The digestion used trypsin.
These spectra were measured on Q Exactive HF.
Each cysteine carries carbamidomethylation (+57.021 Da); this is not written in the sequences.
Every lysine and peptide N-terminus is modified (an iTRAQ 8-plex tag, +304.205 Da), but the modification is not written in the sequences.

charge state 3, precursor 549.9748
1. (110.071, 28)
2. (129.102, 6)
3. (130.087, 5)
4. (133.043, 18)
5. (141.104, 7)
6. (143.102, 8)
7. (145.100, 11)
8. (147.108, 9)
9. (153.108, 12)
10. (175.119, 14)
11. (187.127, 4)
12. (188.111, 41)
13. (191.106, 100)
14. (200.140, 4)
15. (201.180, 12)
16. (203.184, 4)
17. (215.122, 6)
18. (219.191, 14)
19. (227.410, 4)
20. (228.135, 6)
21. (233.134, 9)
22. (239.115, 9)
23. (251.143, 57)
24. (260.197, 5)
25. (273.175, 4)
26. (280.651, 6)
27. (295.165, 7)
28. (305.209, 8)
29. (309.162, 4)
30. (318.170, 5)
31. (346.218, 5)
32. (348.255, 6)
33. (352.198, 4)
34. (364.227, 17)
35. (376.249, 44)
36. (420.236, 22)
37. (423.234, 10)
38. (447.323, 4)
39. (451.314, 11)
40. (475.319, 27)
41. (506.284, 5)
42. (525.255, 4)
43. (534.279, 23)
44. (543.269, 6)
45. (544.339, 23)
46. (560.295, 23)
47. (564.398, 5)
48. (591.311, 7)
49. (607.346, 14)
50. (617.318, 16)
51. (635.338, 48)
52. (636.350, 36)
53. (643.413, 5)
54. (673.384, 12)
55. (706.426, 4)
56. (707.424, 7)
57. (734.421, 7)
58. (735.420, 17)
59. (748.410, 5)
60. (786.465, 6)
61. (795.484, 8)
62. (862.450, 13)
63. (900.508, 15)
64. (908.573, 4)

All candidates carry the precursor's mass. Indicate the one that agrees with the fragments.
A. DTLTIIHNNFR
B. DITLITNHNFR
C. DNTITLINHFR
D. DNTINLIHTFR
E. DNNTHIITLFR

D, sequence DNTINLIHTFR. b and y ions that find a matching peak: 3 for A, 2 for B, 6 for C, 12 for D and 3 for E.

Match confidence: 99%
Identified fragments: b3 635.338; H immonium 110.071; y4 560.295; b2 534.279; b1 420.236; b3-H2O 617.318; y7 900.508; y1 175.119; a3 607.346; b5 862.450; y5 673.384; y3 423.234; y4^2+ 280.651; y6 786.465; y4-NH3 543.269; b4 748.410; a2 506.284; int IHT 352.198